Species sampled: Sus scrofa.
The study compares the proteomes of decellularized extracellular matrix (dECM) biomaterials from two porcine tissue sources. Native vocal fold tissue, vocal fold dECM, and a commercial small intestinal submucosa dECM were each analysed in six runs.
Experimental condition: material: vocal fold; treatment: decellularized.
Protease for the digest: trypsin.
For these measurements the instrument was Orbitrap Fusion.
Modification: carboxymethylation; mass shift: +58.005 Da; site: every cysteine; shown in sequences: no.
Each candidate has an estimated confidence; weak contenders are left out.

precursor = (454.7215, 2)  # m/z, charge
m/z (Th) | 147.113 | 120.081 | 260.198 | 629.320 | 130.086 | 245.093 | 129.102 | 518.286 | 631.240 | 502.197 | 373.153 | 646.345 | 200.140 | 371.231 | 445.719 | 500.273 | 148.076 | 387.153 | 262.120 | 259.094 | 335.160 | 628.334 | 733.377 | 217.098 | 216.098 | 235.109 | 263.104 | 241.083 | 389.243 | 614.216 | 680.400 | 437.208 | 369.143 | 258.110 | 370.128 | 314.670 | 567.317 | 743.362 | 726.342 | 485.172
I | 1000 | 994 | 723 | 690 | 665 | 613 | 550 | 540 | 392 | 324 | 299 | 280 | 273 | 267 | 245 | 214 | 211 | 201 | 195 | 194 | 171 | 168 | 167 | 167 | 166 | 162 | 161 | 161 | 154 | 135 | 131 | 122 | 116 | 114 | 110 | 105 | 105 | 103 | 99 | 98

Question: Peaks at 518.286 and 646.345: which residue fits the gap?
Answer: The gap equals 128.059 and corresponds to glutamine (Q), which has a residue mass of 128.059.

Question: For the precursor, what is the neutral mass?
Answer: A neutral mass of 907.428 Da follows from (m/z − 1.00728) × 2.

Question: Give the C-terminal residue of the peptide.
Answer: Residue: lysine (K).

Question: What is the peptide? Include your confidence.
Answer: [+27.9949]-FSQEEIK (85%); or something else (15%)

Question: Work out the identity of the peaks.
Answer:
  120.081 imm(F)
  129.102 y1-18
  130.086 y1-17
  147.113 y1
  148.076 a1
  216.098 internal SQ
  235.109 a2
  241.083 internal EE-18
  245.093 b2-18
  258.110 internal QE
  259.094 internal EE
  260.198 y2
  263.104 b2
  314.670 y5-18^2
  369.143 internal QEE-18
  371.231 y3-18
  373.153 b3-18
  387.153 internal QEE
  389.243 y3
  445.719 parent-18^2
  500.273 y4-18
  502.197 b4-18
  518.286 y4
  628.334 y5-18
  629.320 y5-17
  631.240 b5-18
  646.345 y5
  733.377 y6

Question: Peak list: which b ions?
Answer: b2.

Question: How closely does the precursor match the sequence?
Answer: By calculation the m/z is 454.7216, which means an error of -0.3 ppm.